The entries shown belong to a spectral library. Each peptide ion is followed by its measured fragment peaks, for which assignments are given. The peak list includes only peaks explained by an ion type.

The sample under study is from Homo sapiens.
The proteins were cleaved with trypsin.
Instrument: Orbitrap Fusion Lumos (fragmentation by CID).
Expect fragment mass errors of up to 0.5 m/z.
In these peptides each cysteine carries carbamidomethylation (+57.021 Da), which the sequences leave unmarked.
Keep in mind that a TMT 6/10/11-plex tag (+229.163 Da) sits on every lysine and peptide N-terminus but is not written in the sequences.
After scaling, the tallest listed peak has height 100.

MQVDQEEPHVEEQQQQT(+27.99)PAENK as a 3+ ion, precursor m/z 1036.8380
489.32 ... 7.9 (b2)
490.38 ... 12.5 (y2)
588.38 ... 8.8 (b3)
662.57 ... 59.2 (b9²⁺)
703.43 ... 54.2 (b4)
704.45 ... 14.4 (b4 isotope)
712.18 ... 33.9 (b10²⁺)
776.68 ... 55.0 (b11²⁺)
787.55 ... 67.9 (y5)
788.48 ... 21.3 (y5 isotope)
831.52 ... 7.3 (b5)
905.11 ... 35.9 (b13²⁺)
916.55 ... 10.3 (y6)
960.53 ... 27.8 (b6)
961.47 ... 13.2 (b6 isotope)
968.95 ... 17.4 (b14²⁺)
1010.81 ... 87.0 (y15²⁺)
1027.62 ... 8.6 (y7-NH3)
1044.61 ... 9.0 (y7)
1089.52 ... 100.0 (b7)
1090.57 ... 51.3 (b7 isotope)
1097.34 ... 54.0 (b16²⁺)
1155.64 ... 15.7 (y8-NH3)
1156.60 ... 11.7 (y8-NH3 isotope)
1161.92 ... 11.7 (b17²⁺)
1172.60 ... 26.8 (y8)
1173.61 ... 15.2 (y8 isotope)
1204.05 ... 16.7 (y18²⁺)
1245.98 ... 7.4 (b19²⁺)
1300.75 ... 13.7 (y9)
1310.52 ... 27.4 (b20²⁺ or y20²⁺)
1323.76 ... 9.3 (b9)
1324.68 ... 7.1 (b9 isotope)
1422.62 ... 12.8 (b10)
1557.85 ... 15.2 (y11)
1558.79 ... 16.1 (y11 isotope)
1686.90 ... 9.3 (y12)
Assignment confidence: probable

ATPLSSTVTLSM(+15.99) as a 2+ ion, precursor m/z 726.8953
253.05 ... 100.0 (y2)
366.17 ... 36.1 (y3)
367.15 ... 8.4 (y3 isotope)
402.29 ... 18.7 (b2)
449.25 ... 14.0 (y4-H2O)
467.28 ... 89.0 (y4)
566.34 ... 12.0 (y5)
612.46 ... 19.5 (b4)
667.38 ... 8.9 (y6)
699.51 ... 18.6 (b5)
786.49 ... 9.5 (b6)
841.50 ... 10.7 (y8)
887.62 ... 12.8 (b7)
986.65 ... 81.6 (b8)
1087.80 ... 31.2 (b9)
1200.86 ... 56.0 (b10)
Assignment confidence: secure

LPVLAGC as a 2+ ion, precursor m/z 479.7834
179.07 ... 23.8 (y1)
236.08 ... 47.9 (y2)
307.16 ... 28.9 (y3)
343.20 ... 4.6 (b1)
420.26 ... 14.2 (y4)
470.84 ... 27.0 (precursor-H2O²⁺)
539.41 ... 17.6 (b3)
616.40 ... 4.7 (y6)
652.54 ... 52.5 (b4)
723.54 ... 100.0 (b5)
780.62 ... 59.3 (b6)
Assignment confidence: secure

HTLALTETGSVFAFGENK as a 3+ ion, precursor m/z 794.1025
376.28 ... 11.1 (y1)
490.34 ... 21.0 (y2)
498.41 ... 4.0 (b7²⁺)
521.35 ... 5.0 (y7²⁺)
577.36 ... 7.8 (b9²⁺)
611.90 ... 30.7 (b10-H2O²⁺)
619.46 ... 17.5 (y3)
621.02 ... 11.4 (b10²⁺)
658.41 ... 8.3 (y4-H2O)
659.35 ... 9.1 (y4-NH3)
661.48 ... 69.7 (b11-H2O²⁺)
670.45 ... 16.5 (b11²⁺)
676.45 ... 57.6 (y4)
743.96 ... 49.0 (b12²⁺)
765.57 ... 5.9 (b5)
770.41 ... 8.5 (b13-H2O²⁺)
779.53 ... 100.0 (b13²⁺)
805.54 ... 6.3 (y5-H2O)
823.52 ... 39.1 (y5)
824.49 ... 5.2 (y5 isotope)
853.03 ... 77.9 (b14²⁺)
881.60 ... 39.5 (b15²⁺)
894.54 ... 27.8 (y6)
946.10 ... 50.3 (b16²⁺)
1003.09 ... 37.0 (b17²⁺)
1041.61 ... 37.3 (y7)
1042.56 ... 5.7 (y7 isotope)
Assignment confidence: secure

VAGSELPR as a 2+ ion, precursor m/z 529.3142
175.12 ... 10.3 (y1)
255.16 ... 23.6 (y2-NH3)
272.21 ... 10.6 (y2)
301.23 ... 17.3 (a1 or y5²⁺)
329.25 ... 26.4 (b1)
385.26 ... 76.2 (y3)
400.36 ... 17.0 (b2)
457.26 ... 17.6 (b3)
520.48 ... 87.6 (precursor-H2O²⁺)
658.43 ... 24.0 (y6)
673.45 ... 100.0 (b5)
729.48 ... 59.7 (y7)
786.48 ... 66.6 (b6)
883.48 ... 9.1 (b7)
Assignment confidence: secure